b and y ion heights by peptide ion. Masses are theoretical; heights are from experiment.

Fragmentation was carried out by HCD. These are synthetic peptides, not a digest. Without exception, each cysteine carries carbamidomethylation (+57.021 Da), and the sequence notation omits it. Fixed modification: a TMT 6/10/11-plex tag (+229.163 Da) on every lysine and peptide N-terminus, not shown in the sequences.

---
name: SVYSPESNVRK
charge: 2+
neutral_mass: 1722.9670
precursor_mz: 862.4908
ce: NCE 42
peak_list:
- mass: 317.202
  intensity: 100
  annotation: "b1"
- mass: 376.276
  intensity: 50
  annotation: "y1"
- mass: 416.271
  intensity: 73
  annotation: "b2"
- mass: 416.764
  intensity: 3
  annotation: "y5++"
- mass: 529.811
  intensity: 4
  annotation: "y7++"
- mass: 532.377
  intensity: 4
  annotation: "y2"
- mass: 579.334
  intensity: 49
  annotation: "b3"
- mass: 631.445
  intensity: 7
  annotation: "y3"
- mass: 666.366
  intensity: 34
  annotation: "b4"
- mass: 674.857
  intensity: 3
  annotation: "b10++"
- mass: 704.393
  intensity: 3
  annotation: "y10++"
- mass: 745.488
  intensity: 5
  annotation: "y4"
- mass: 832.520
  intensity: 31
  annotation: "y5"
- mass: 892.461
  intensity: 10
  annotation: "b6"
- mass: 961.563
  intensity: 4
  annotation: "y6"
- mass: 979.493
  intensity: 5
  annotation: "b7"
- mass: 1058.616
  intensity: 35
  annotation: "y7"
- mass: 1093.536
  intensity: 7
  annotation: "b8"
- mass: 1145.648
  intensity: 23
  annotation: "y8"
- mass: 1192.605
  intensity: 4
  annotation: "b9"
- mass: 1308.711
  intensity: 24
  annotation: "y9"
- mass: 1407.779
  intensity: 9
  annotation: "y10"

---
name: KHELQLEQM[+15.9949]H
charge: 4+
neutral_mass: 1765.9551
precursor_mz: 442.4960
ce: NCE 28
peak_list:
- mass: 156.077
  intensity: 23
  annotation: "y1"
- mass: 242.167
  intensity: 1
  annotation: "b2+++"
- mass: 280.610
  intensity: 1
  annotation: "y4++"
- mass: 285.181
  intensity: 20
  annotation: "b3+++"
- mass: 294.218
  intensity: 2
  annotation: "b1++"
- mass: 303.112
  intensity: 8
  annotation: "y2"
- mass: 322.876
  intensity: 19
  annotation: "b4+++"
- mass: 337.152
  intensity: 4
  annotation: "y5++"
- mass: 362.747
  intensity: 31
  annotation: "b2++"
- mass: 365.562
  intensity: 55
  annotation: "b5+++"
- mass: 401.182
  intensity: 2
  annotation: "y6++"
- mass: 403.257
  intensity: 4
  annotation: "b6+++"
- mass: 427.268
  intensity: 100
  annotation: "b3++"
- mass: 431.171
  intensity: 8
  annotation: "y3"
- mass: 446.271
  intensity: 6
  annotation: "b7+++"
- mass: 483.810
  intensity: 91
  annotation: "b4++"
- mass: 547.840
  intensity: 68
  annotation: "b5++"
- mass: 560.213
  intensity: 18
  annotation: "y4"
- mass: 604.382
  intensity: 9
  annotation: "b6++"
- mass: 668.903
  intensity: 4
  annotation: "b7++"
- mass: 673.297
  intensity: 18
  annotation: "y5"
- mass: 732.932
  intensity: 2
  annotation: "b8++"
- mass: 801.356
  intensity: 2
  annotation: "y6"

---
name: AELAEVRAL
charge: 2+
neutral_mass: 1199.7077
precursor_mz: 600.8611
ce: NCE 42
peak_list:
- mass: 132.102
  intensity: 13
  annotation: "y1"
- mass: 203.139
  intensity: 11
  annotation: "y2"
- mass: 301.207
  intensity: 26
  annotation: "b1"
- mass: 359.240
  intensity: 8
  annotation: "y3"
- mass: 430.250
  intensity: 58
  annotation: "b2"
- mass: 458.309
  intensity: 79
  annotation: "y4"
- mass: 499.795
  intensity: 27
  annotation: "b7++"
- mass: 535.314
  intensity: 6
  annotation: "b8++"
- mass: 543.334
  intensity: 56
  annotation: "b3"
- mass: 587.351
  intensity: 3
  annotation: "y5"
- mass: 614.371
  intensity: 73
  annotation: "b4"
- mass: 658.388
  intensity: 15
  annotation: "y6"
- mass: 743.414
  intensity: 100
  annotation: "b5"
- mass: 771.472
  intensity: 20
  annotation: "y7"
- mass: 842.482
  intensity: 15
  annotation: "b6"
- mass: 900.515
  intensity: 11
  annotation: "y8"

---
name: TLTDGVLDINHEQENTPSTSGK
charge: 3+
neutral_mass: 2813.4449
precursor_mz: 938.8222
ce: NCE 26
peak_list:
- mass: 331.218
  intensity: 5
  annotation: "b1"
- mass: 376.276
  intensity: 12
  annotation: "y1"
- mass: 403.234
  intensity: 3
  annotation: "y6++"
- mass: 433.297
  intensity: 7
  annotation: "y2"
- mass: 444.302
  intensity: 4
  annotation: "b2"
- mass: 520.329
  intensity: 10
  annotation: "y3"
- mass: 621.377
  intensity: 5
  annotation: "y4"
- mass: 660.377
  intensity: 24
  annotation: "b4"
- mass: 704.885
  intensity: 16
  annotation: "b11++"
- mass: 708.409
  intensity: 5
  annotation: "y5"
- mass: 717.398
  intensity: 2
  annotation: "b5"
- mass: 769.407
  intensity: 37
  annotation: "b12++"
- mass: 772.381
  intensity: 15
  annotation: "y12++"
- mass: 805.462
  intensity: 100
  annotation: "y6"
- mass: 816.466
  intensity: 12
  annotation: "b6"
- mass: 829.403
  intensity: 12
  annotation: "y13++"
- mass: 833.436
  intensity: 23
  annotation: "b13++"
- mass: 885.945
  intensity: 21
  annotation: "y14++"
- mass: 897.957
  intensity: 26
  annotation: "b14++"
- mass: 906.509
  intensity: 21
  annotation: "y7"
- mass: 929.551
  intensity: 7
  annotation: "b7"
- mass: 943.458
  intensity: 5
  annotation: "y15++"
- mass: 954.979
  intensity: 30
  annotation: "b15++"
- mass: 1000.000
  intensity: 4
  annotation: "y16++"
- mass: 1005.503
  intensity: 42
  annotation: "b16++"
- mass: 1020.552
  intensity: 22
  annotation: "y8"
- mass: 1044.578
  intensity: 27
  annotation: "b8"
- mass: 1078.045
  intensity: 10
  annotation: "y18++"
- mass: 1149.595
  intensity: 13
  annotation: "y9"
- mass: 1157.661
  intensity: 9
  annotation: "b9"
- mass: 1271.704
  intensity: 14
  annotation: "b10"
- mass: 1277.653
  intensity: 17
  annotation: "y10"
- mass: 1406.696
  intensity: 8
  annotation: "y11"

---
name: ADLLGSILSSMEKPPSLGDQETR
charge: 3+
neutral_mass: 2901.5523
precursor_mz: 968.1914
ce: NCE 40
peak_list:
- mass: 175.119
  intensity: 19
  annotation: "y1"
- mass: 276.167
  intensity: 35
  annotation: "y2"
- mass: 301.207
  intensity: 14
  annotation: "b1"
- mass: 416.234
  intensity: 100
  annotation: "b2"
- mass: 501.746
  intensity: 2
  annotation: "y9++"
- mass: 529.318
  intensity: 40
  annotation: "b3"
- mass: 533.268
  intensity: 54
  annotation: "y4"
- mass: 550.273
  intensity: 3
  annotation: "y10++"
- mass: 642.402
  intensity: 27
  annotation: "b4"
- mass: 648.295
  intensity: 3
  annotation: "y5"
- mass: 699.424
  intensity: 22
  annotation: "b5"
- mass: 705.316
  intensity: 10
  annotation: "y6"
- mass: 728.901
  intensity: 9
  annotation: "y11++"
- mass: 786.456
  intensity: 42
  annotation: "b6"
- mass: 793.423
  intensity: 3
  annotation: "y12++"
- mass: 818.400
  intensity: 7
  annotation: "y7"
- mass: 858.943
  intensity: 3
  annotation: "y13++"
- mass: 899.540
  intensity: 13
  annotation: "b7"
- mass: 902.518
  intensity: 11
  annotation: "b13++"
- mass: 905.432
  intensity: 10
  annotation: "y8"
- mass: 1002.485
  intensity: 19
  annotation: "y9"
- mass: 1012.624
  intensity: 13
  annotation: "b8"
- mass: 1099.538
  intensity: 61
  annotation: "y10"
- mass: 1187.628
  intensity: 4
  annotation: "y20++"
- mass: 1446.771
  intensity: 4
  annotation: "b12"

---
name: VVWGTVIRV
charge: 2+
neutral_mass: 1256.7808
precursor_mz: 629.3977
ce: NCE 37
peak_list:
- mass: 118.086
  intensity: 2
  annotation: "y1"
- mass: 274.187
  intensity: 8
  annotation: "y2"
- mass: 329.239
  intensity: 100
  annotation: "b1"
- mass: 428.307
  intensity: 58
  annotation: "b2"
- mass: 486.340
  intensity: 4
  annotation: "y4"
- mass: 570.858
  intensity: 28
  annotation: "b8++"
- mass: 587.388
  intensity: 5
  annotation: "y5"
- mass: 614.386
  intensity: 17
  annotation: "b3"
- mass: 644.409
  intensity: 21
  annotation: "y6"
- mass: 671.408
  intensity: 20
  annotation: "b4"
- mass: 772.456
  intensity: 48
  annotation: "b5"
- mass: 830.488
  intensity: 53
  annotation: "y7"
- mass: 871.524
  intensity: 33
  annotation: "b6"
- mass: 929.557
  intensity: 47
  annotation: "y8"
- mass: 984.608
  intensity: 12
  annotation: "b7"

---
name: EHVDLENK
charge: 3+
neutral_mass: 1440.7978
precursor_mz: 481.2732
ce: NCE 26
peak_list:
- mass: 245.663
  intensity: 2
  annotation: "y2++"
- mass: 248.639
  intensity: 9
  annotation: "b2++"
- mass: 298.174
  intensity: 8
  annotation: "b3++"
- mass: 310.184
  intensity: 1
  annotation: "y3++"
- mass: 355.687
  intensity: 100
  annotation: "b4++"
- mass: 359.213
  intensity: 2
  annotation: "b1"
- mass: 366.726
  intensity: 5
  annotation: "y4++"
- mass: 376.276
  intensity: 17
  annotation: "y1"
- mass: 412.229
  intensity: 29
  annotation: "b5++"
- mass: 424.240
  intensity: 1
  annotation: "y5++"
- mass: 473.774
  intensity: 2
  annotation: "y6++"
- mass: 476.750
  intensity: 37
  annotation: "b6++"
- mass: 490.319
  intensity: 48
  annotation: "y2"
- mass: 496.272
  intensity: 30
  annotation: "b2"
- mass: 533.772
  intensity: 6
  annotation: "b7++"
- mass: 595.340
  intensity: 8
  annotation: "b3"
- mass: 619.361
  intensity: 34
  annotation: "y3"
- mass: 710.367
  intensity: 16
  annotation: "b4"
- mass: 732.445
  intensity: 16
  annotation: "y4"
- mass: 823.451
  intensity: 3
  annotation: "b5"
- mass: 847.472
  intensity: 15
  annotation: "y5"
- mass: 952.494
  intensity: 2
  annotation: "b6"

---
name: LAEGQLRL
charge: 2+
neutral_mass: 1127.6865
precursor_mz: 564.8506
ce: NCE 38
peak_list:
- mass: 132.102
  intensity: 11
  annotation: "y1"
- mass: 288.203
  intensity: 8
  annotation: "y2"
- mass: 343.254
  intensity: 43
  annotation: "b1"
- mass: 401.287
  intensity: 8
  annotation: "y3"
- mass: 414.291
  intensity: 34
  annotation: "b2"
- mass: 499.303
  intensity: 50
  annotation: "b7++"
- mass: 529.346
  intensity: 5
  annotation: "y4"
- mass: 543.334
  intensity: 66
  annotation: "b3"
- mass: 586.367
  intensity: 51
  annotation: "y5"
- mass: 600.355
  intensity: 35
  annotation: "b4"
- mass: 715.410
  intensity: 16
  annotation: "y6"
- mass: 728.414
  intensity: 100
  annotation: "b5"
- mass: 786.447
  intensity: 57
  annotation: "y7"
- mass: 841.498
  intensity: 33
  annotation: "b6"

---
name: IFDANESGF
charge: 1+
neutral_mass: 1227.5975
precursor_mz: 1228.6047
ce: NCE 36
peak_list:
- mass: 166.086
  intensity: 1
  annotation: "y1"
- mass: 223.108
  intensity: 1
  annotation: "y2"
- mass: 343.254
  intensity: 42
  annotation: "b1"
- mass: 490.323
  intensity: 16
  annotation: "b2"
- mass: 605.350
  intensity: 100
  annotation: "b3"
- mass: 676.387
  intensity: 16
  annotation: "b4"
- mass: 790.430
  intensity: 20
  annotation: "b5"
- mass: 919.472
  intensity: 10
  annotation: "b6"
- mass: 1006.504
  intensity: 3
  annotation: "b7"
- mass: 1063.526
  intensity: 2
  annotation: "b8"

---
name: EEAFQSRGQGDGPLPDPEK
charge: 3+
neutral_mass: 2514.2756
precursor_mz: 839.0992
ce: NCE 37
peak_list:
- mass: 301.689
  intensity: 4
  annotation: "y3++"
- mass: 359.213
  intensity: 9
  annotation: "b1"
- mass: 376.276
  intensity: 24
  annotation: "y1"
- mass: 407.729
  intensity: 1
  annotation: "y5++"
- mass: 488.255
  intensity: 8
  annotation: "b2"
- mass: 505.318
  intensity: 4
  annotation: "y2"
- mass: 539.280
  intensity: 5
  annotation: "b7++"
- mass: 559.292
  intensity: 6
  annotation: "b3"
- mass: 602.371
  intensity: 100
  annotation: "y3"
- mass: 631.820
  intensity: 1
  annotation: "b9++"
- mass: 660.331
  intensity: 2
  annotation: "b10++"
- mass: 706.361
  intensity: 6
  annotation: "b4"
- mass: 717.844
  intensity: 72
  annotation: "b11++"
- mass: 746.355
  intensity: 6
  annotation: "b12++"
- mass: 794.881
  intensity: 6
  annotation: "b13++"
- mass: 814.451
  intensity: 14
  annotation: "y5"
- mass: 834.419
  intensity: 5
  annotation: "b5"
- mass: 851.423
  intensity: 8
  annotation: "b14++"
- mass: 899.950
  intensity: 1
  annotation: "b15++"
- mass: 921.452
  intensity: 4
  annotation: "b6"
- mass: 927.535
  intensity: 2
  annotation: "y6"
- mass: 957.463
  intensity: 33
  annotation: "b16++"
- mass: 1014.521
  intensity: 2
  annotation: "y17++"
- mass: 1024.588
  intensity: 1
  annotation: "y7"
- mass: 1079.042
  intensity: 1
  annotation: "y18++"
- mass: 1081.609
  intensity: 8
  annotation: "y8"
- mass: 1434.681
  intensity: 3
  annotation: "b11"

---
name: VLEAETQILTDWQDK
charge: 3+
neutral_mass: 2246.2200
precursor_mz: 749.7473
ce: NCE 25
peak_list:
- mass: 310.184
  intensity: 6
  annotation: "y3++"
- mass: 376.276
  intensity: 70
  annotation: "y1"
- mass: 403.224
  intensity: 23
  annotation: "y4++"
- mass: 442.323
  intensity: 5
  annotation: "b2"
- mass: 491.303
  intensity: 88
  annotation: "y2"
- mass: 511.261
  intensity: 15
  annotation: "y6++"
- mass: 567.803
  intensity: 11
  annotation: "y7++"
- mass: 571.365
  intensity: 13
  annotation: "b3"
- mass: 619.361
  intensity: 96
  annotation: "y3"
- mass: 624.345
  intensity: 5
  annotation: "y8++"
- mass: 642.402
  intensity: 12
  annotation: "b4"
- mass: 771.445
  intensity: 60
  annotation: "b5"
- mass: 805.441
  intensity: 66
  annotation: "y4"
- mass: 872.493
  intensity: 19
  annotation: "b6"
- mass: 903.460
  intensity: 5
  annotation: "y13++"
- mass: 920.468
  intensity: 72
  annotation: "y5"
- mass: 1000.551
  intensity: 100
  annotation: "b7"
- mass: 1021.515
  intensity: 97
  annotation: "y6"
- mass: 1113.635
  intensity: 51
  annotation: "b8"
- mass: 1134.599
  intensity: 45
  annotation: "y7"
- mass: 1226.719
  intensity: 30
  annotation: "b9"
- mass: 1247.683
  intensity: 10
  annotation: "y8"
- mass: 1327.767
  intensity: 5
  annotation: "b10"
- mass: 1442.794
  intensity: 21
  annotation: "b11"